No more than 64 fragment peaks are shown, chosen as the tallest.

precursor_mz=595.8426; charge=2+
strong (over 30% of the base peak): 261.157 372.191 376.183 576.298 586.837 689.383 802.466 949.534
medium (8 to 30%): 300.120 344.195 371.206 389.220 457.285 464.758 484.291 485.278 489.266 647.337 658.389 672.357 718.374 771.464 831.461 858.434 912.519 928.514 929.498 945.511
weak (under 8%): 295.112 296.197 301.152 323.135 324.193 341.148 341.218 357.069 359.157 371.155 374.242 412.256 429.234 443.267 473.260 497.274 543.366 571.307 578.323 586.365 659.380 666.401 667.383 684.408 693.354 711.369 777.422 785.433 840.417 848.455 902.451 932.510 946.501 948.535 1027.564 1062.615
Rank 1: QLFLLSIDNK 0.99
Mods: none
Theoretical neutral mass: 1189.6707 Da
Error: -0.0 ppm
Backbone bonds with an ion: 8 of 9
Protein match: Conserved domain protein (MXAN_0751, Q1DEA6)
Residues: 694-703
Measured neutral mass: 1189.671 Da
Stretches of unproven order: N9-K10
Interpreted peaks: {"y2": 261.16, "y3": 376.18, "y4": 489.27, "y5": 576.30, "y6": 689.38, "y7": 802.47, "y8": 949.53, "y9": 1062.62, "b3": 389.22, "y3-NH3": 359.16, "y6-NH3": 672.36, "y7-NH3": 785.43, "y8-NH3": 932.51, "b3-H2O": 371.21, "b3-NH3": 372.19, "b4-H2O": 484.29, "b4-NH3": 485.28, "b6-H2O": 684.41, "b8-H2O": 912.52, "p-H2O 2+": 586.84, "int. LFL": 374.24, "int. LSID": 429.23}

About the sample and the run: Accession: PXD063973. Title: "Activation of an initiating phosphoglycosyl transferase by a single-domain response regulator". Sample source (organism): Myxococcus xanthus DK 1622. The sample: strain: DK1622 background; material: cells. The proteins were cleaved with trypsin. Precursors were fragmented using HCD; instrument: Orbitrap Exploris 480.